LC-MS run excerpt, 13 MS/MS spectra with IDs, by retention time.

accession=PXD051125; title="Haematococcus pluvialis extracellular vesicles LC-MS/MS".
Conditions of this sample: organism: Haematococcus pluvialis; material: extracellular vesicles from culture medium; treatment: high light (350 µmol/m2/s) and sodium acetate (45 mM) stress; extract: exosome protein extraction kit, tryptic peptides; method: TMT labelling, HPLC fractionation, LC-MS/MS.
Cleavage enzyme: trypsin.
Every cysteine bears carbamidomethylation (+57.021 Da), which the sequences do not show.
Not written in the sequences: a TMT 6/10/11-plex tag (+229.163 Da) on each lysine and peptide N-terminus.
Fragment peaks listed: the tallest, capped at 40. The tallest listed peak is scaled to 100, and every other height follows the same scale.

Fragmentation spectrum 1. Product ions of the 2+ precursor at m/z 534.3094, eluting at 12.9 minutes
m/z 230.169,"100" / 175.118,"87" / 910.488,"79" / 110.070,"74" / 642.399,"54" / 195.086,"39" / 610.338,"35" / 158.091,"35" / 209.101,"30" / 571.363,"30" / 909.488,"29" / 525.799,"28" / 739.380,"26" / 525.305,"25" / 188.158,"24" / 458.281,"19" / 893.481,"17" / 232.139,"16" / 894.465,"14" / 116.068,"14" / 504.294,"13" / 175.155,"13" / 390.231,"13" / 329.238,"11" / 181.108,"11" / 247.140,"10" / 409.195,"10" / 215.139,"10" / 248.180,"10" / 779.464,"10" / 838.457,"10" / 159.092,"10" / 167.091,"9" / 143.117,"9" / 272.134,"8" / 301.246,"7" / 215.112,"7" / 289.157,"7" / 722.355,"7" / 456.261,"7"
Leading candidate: VELAHGGR
Chance of being right: 0.99
Monoisotopic mass: 1066.6086 Da
Fragment assignments: H immonium 110.070; y1-NH3 158.091; internal-HG-CO 167.091; y1 175.118; internal-AH-CO 181.108; internal-HG 195.086; internal-AH 209.101; y2-NH3 215.112; cleaved tag 230.169; y2 232.139; y3-NH3 272.134; y3 289.157; b1 329.238; b5(2+) 390.231; y4-NH3 409.195; b2 458.281; precursor-H2O(2+) 525.305; precursor-NH3(2+) 525.799; b3 571.363; y6 610.338; b4 642.399; y7-NH3 722.355; y7 739.380; b5 779.464

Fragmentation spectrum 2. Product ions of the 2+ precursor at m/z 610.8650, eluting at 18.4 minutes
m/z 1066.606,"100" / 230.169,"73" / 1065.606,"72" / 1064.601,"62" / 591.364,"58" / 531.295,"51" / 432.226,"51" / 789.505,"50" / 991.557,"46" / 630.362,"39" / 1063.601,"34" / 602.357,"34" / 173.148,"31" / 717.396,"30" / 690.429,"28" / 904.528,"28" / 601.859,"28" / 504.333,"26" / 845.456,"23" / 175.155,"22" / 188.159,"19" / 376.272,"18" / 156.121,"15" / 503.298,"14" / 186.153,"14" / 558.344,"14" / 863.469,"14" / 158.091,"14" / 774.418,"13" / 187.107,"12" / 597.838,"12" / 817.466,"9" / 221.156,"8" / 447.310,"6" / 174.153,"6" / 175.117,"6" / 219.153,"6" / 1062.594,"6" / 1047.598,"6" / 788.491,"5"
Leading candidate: SDVVSGAK
Chance of being right: 0.99
Monoisotopic mass: 1219.7178 Da
Fragment assignments: internal-VS 187.107; cleaved tag 230.169; y1 376.272; b2 432.226; y2 447.310; a3 503.298; y3 504.333; b3 531.295; y4 591.364; precursor-H2O(2+) 601.859; precursor-NH3(2+) 602.357; b4 630.362; y5 690.429; b5 717.396; b6 774.418; y6 789.505; b7 845.456; y7 904.528

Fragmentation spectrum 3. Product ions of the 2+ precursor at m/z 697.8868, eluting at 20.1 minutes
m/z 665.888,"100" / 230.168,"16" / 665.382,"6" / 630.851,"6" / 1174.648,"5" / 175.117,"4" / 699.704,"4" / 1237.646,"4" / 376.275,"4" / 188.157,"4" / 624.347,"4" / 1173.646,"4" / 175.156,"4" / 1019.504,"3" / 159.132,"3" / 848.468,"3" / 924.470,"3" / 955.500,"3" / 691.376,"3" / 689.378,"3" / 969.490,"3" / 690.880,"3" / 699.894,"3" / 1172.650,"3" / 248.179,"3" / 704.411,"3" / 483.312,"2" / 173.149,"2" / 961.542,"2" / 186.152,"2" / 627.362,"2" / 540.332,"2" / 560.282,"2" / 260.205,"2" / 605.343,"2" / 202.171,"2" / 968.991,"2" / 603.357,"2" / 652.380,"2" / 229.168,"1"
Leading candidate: GM(+15.99)LGSVNDK
Chance of being right: 0.90
Monoisotopic mass: 1393.7641 Da
Fragment assignments: cleaved tag 230.168; y1 376.275; b3-CH4SO 483.312; b4-CH4SO 540.332; y3 605.343; b5-CH4SO 627.362; precursor-CH4SO(2+) 665.888; precursor-NH3(2+) 689.378; b5 691.376; y4 704.411; y6 848.468; b8-CH4SO 955.500; y7 961.542; b8 1019.504

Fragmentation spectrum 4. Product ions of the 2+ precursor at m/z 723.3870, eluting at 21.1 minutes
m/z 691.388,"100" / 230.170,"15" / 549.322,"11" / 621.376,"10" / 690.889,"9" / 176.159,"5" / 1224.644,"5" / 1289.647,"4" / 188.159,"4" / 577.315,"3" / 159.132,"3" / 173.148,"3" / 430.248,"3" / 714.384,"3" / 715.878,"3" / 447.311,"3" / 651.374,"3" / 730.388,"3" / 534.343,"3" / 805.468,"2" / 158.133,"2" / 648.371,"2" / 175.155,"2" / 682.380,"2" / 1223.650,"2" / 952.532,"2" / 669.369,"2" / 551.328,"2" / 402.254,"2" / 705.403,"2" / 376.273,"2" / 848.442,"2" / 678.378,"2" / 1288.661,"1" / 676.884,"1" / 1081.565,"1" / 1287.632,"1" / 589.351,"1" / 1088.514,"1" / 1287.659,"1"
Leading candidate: AEFM(+15.99)TSSAK
Chance of being right: 0.99
Monoisotopic mass: 1444.7638 Da
Fragment assignments: cleaved tag 230.170; y1 376.273; a2 402.254; b2 430.248; y2 447.311; y3 534.343; a3 549.322; b3 577.315; y4 621.376; precursor-CH4SO(2+) 691.388; precursor-H2O(2+) 714.384; y7-CH4SO 952.532; y8-CH4SO 1081.565

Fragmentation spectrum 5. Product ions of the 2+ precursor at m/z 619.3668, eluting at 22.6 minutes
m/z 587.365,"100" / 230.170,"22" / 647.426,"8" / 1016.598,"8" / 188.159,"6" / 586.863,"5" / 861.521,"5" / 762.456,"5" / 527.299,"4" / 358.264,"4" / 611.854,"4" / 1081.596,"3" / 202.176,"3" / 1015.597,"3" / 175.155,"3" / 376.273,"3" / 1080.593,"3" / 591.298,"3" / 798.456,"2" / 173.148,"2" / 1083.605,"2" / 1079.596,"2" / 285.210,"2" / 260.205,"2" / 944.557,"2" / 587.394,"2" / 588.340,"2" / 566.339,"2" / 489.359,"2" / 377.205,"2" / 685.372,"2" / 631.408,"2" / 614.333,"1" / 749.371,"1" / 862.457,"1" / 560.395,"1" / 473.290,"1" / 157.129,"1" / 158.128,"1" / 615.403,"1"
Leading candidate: M(+15.99)VDSALK
Chance of being right: 0.90
Monoisotopic mass: 1236.7154 Da
Fragment assignments: cleaved tag 230.170; y1-H2O 358.264; y1 376.273; b1 377.205; y2 489.359; b3-CH4SO 527.299; y3 560.395; precursor-CH4SO(2+) 587.365; b3 591.298; b4-CH4SO 614.333; y4 647.426; b5-CH4SO 685.372; b5 749.371; y5 762.456; b6-CH4SO 798.456; y6 861.521; b6 862.457

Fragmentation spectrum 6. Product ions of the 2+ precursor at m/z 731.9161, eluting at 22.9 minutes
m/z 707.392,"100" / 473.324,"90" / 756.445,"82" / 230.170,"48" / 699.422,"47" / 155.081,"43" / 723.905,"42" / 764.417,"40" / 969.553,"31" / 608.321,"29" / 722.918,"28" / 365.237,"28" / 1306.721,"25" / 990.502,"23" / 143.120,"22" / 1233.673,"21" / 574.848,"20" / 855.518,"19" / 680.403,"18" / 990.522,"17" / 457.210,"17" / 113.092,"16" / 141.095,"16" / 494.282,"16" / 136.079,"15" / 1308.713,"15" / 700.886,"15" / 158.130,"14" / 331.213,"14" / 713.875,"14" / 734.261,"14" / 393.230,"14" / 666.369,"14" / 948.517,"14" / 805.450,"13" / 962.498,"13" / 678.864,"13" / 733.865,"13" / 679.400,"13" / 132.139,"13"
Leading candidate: YTNVGPEPK
Chance of being right: 0.99
Monoisotopic mass: 1461.8233 Da
Fragment assignments: internal-GP 155.081; cleaved tag 230.170; a1 365.237; b1 393.230; y2 473.324; b2 494.282; b3 608.321; a4 679.400; y4 699.422; b4 707.392; precursor-H2O(2+) 722.918; y5 756.445; b5 764.417; y6 855.518; y7 969.553; b7 990.502

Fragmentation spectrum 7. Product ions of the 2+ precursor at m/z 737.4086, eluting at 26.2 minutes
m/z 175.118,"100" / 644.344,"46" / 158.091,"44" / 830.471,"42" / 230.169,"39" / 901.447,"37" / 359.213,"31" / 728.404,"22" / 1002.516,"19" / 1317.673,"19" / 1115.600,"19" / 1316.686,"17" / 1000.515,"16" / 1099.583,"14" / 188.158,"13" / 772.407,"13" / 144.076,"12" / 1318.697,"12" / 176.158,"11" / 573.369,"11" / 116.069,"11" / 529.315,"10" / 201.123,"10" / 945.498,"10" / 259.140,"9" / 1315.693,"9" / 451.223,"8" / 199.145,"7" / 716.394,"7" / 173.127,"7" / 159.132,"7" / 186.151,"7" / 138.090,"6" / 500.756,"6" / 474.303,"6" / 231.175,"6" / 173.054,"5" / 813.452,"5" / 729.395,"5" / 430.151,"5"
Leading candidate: ELGDQEVVVTR
Chance of being right: 0.99
Monoisotopic mass: 1472.8038 Da
Fragment assignments: y1-NH3 158.091; internal-GD 173.054; internal-VT-CO 173.127; y1 175.118; internal-VV 199.145; internal-VT 201.123; cleaved tag 230.169; y2-NH3 259.140; b1 359.213; y4 474.303; b3 529.315; y5 573.369; b4 644.344; precursor-H2O(2+) 728.404; b5 772.407; y7-NH3 813.452; y7 830.471; b6 901.447; y8 945.498; b7 1000.515; y9 1002.516; b8 1099.583; y10 1115.600

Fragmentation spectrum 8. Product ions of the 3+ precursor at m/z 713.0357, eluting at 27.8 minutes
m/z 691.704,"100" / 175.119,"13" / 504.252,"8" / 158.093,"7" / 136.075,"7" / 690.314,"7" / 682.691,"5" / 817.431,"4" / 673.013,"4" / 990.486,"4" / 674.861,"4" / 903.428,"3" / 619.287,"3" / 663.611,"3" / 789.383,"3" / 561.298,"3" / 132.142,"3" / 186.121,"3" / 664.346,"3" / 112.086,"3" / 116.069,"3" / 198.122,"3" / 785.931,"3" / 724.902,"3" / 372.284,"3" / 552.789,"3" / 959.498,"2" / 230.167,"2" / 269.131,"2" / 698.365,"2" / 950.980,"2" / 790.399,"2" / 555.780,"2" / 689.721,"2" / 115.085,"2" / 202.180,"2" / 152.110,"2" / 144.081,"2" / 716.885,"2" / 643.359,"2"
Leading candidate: M(+15.99)IRPQSYLNVADNSGAR
Chance of being right: 0.90
Monoisotopic mass: 2136.0949 Da
Fragment assignments: R-NH3 immonium 112.086; Y immonium 136.075; y1-NH3 158.093; y1 175.119; y5 504.252; b7-NH3(2+) 552.789; b7(2+) 561.298; b9(2+) 674.861; y7 690.314; precursor-CH4SO(3+) 691.704; y8 789.383; b12(2+) 817.431; y9 903.428

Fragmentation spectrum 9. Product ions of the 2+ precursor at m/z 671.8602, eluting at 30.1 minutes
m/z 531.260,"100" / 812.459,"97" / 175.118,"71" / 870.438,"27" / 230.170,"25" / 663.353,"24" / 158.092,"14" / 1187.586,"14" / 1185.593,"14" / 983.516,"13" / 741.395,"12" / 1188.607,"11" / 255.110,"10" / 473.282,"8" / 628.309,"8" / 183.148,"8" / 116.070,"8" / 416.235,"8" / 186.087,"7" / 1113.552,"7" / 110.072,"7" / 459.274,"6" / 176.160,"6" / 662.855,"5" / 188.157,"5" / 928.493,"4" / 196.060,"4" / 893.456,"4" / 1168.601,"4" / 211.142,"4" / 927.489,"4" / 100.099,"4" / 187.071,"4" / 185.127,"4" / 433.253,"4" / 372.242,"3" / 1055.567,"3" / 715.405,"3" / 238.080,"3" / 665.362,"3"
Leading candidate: GEDPLELANR
Chance of being right: 0.99
Monoisotopic mass: 1341.7091 Da
Fragment assignments: y1-NH3 158.092; y1 175.118; internal-PL-CO 183.148; internal-LA 185.127; internal-AN 186.087; internal-PL 211.142; cleaved tag 230.170; b2 416.235; y4 473.282; b3 531.260; b4 628.309; precursor-H2O(2+) 662.855; precursor-NH3(2+) 663.353; y6 715.405; b5 741.395; y7 812.459; b6 870.438; y8 927.489; y8 13C 928.493; b7 983.516; b9 1168.601

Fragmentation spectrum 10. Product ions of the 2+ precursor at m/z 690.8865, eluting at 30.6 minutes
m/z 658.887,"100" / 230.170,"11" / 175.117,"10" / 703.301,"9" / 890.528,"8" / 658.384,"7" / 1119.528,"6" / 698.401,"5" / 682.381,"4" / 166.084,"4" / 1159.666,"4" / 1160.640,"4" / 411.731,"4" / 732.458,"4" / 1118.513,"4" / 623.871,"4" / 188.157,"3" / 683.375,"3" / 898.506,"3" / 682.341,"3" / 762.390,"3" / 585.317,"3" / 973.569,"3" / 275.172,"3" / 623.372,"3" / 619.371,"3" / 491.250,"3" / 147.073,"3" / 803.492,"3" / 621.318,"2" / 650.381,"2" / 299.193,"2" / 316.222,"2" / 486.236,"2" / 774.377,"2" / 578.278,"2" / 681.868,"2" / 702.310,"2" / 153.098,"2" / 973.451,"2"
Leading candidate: NM(+15.99)SALWGK
Chance of being right: 0.90
Monoisotopic mass: 1379.7637 Da
Fragment assignments: cleaved tag 230.170; a1 316.222; b2 491.250; b3 578.278; b4-CH4SO 585.317; y3 619.371; precursor-CH4SO(2+) 658.887; precursor-NH3(2+) 682.381; b5-CH4SO 698.401; y4 732.458; b5 762.390; y5 803.492; y6 890.528; y7-CH4SO 973.569

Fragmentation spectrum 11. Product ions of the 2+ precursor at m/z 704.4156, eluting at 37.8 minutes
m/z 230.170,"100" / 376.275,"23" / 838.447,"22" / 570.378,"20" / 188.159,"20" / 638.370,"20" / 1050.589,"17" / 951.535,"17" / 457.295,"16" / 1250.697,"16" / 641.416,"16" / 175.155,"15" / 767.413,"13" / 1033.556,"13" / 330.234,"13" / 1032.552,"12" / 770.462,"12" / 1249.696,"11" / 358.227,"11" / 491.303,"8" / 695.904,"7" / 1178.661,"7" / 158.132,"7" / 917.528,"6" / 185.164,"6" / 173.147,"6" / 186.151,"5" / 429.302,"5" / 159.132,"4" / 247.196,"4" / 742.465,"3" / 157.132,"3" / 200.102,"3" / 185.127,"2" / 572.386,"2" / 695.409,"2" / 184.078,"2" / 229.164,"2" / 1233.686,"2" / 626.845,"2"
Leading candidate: QVLAEFDK
Chance of being right: 0.99
Monoisotopic mass: 1406.8175 Da
Fragment assignments: internal-LA-CO 157.132; internal-LA 185.127; cleaved tag 230.170; a1 330.234; b1 358.227; y1 376.275; a2 429.302; b2 457.295; y2 491.303; b3 570.378; y3 638.370; b4 641.416; precursor-H2O(2+) 695.409; precursor-NH3(2+) 695.904; a5 742.465; y4 767.413; b5 770.462; y5 838.447; b6 917.528; y6 951.535; b7 1032.552; b7 13C 1033.556; y7 1050.589

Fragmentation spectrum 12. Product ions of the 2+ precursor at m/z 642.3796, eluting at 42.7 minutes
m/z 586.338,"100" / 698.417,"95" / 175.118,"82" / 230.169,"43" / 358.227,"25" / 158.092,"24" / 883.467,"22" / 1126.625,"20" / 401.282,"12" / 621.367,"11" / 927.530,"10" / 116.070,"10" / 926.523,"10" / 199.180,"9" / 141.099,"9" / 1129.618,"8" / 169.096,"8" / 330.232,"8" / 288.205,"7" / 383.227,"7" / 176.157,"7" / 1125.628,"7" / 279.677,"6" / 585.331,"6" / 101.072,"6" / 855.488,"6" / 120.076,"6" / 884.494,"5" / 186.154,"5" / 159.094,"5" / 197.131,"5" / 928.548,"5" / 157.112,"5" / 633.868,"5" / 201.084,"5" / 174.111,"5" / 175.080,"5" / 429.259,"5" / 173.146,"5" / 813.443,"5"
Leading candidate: QLDPAELLR
Chance of being right: 0.99
Monoisotopic mass: 1282.7448 Da
Fragment assignments: y1-NH3 158.092; y1-NH3 13C 159.094; internal-PA 169.096; y1 175.118; internal-AE 201.084; cleaved tag 230.169; y2 288.205; a1 330.232; b1 358.227; y3 401.282; b3 586.338; precursor-NH3(2+) 633.868; y6 698.417; y7 813.443; b6 883.467; y8 926.523; y8 13C 927.530

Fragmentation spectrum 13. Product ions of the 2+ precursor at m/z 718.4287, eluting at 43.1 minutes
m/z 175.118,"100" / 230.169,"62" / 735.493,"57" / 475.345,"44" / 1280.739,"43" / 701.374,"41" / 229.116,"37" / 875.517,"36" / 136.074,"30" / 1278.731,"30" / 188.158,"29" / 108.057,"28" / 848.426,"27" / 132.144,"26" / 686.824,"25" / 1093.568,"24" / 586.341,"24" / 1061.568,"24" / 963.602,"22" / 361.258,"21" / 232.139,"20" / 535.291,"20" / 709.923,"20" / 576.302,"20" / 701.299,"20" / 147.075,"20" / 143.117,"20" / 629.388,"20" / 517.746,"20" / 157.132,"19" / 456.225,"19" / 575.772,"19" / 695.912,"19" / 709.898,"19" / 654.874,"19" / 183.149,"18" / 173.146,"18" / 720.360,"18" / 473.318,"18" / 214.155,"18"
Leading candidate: QDLDFIVK
Chance of being right: 0.98
Monoisotopic mass: 1434.8488 Da
Fragment assignments: cleaved tag 230.169; b2-NH3 456.225; y2 475.345; b3 586.341; b4 701.374; precursor-NH3(2+) 709.923; y4 735.493; b5 848.426; y6 963.602